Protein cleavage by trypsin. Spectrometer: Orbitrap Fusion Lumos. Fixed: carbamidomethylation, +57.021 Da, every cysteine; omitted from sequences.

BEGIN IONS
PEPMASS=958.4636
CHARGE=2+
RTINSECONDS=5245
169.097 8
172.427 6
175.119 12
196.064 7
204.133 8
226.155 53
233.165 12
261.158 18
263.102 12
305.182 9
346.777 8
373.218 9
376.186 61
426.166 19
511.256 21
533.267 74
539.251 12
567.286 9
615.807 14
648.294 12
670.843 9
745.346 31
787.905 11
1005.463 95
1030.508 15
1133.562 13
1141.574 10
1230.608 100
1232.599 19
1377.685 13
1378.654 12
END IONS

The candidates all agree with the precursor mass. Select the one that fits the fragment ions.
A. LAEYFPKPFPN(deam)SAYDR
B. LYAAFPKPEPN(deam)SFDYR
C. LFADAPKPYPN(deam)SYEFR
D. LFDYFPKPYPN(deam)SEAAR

D, peptide LFDYFPKPYPN(deam)SEAAR. How many b and y ions match? 1 for A, 1 for B, 2 for C and 13 for D.

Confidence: 0.99
Peak labels: 175.119 y(1), 533.267 y(5), 648.294 y(6), 745.346 y(7), 1005.463 y(9), 1133.562 y(10), 567.286 y(10)^2+, 1230.608 y(11), 615.807 y(11)^2+, 1377.685 y(12), 261.158 b(2), 376.186 b(3), 539.251 b(4), 233.165 a(2), 511.256 a(4), 226.155 int. PK, 263.102 int. FD, 426.166 int. FDY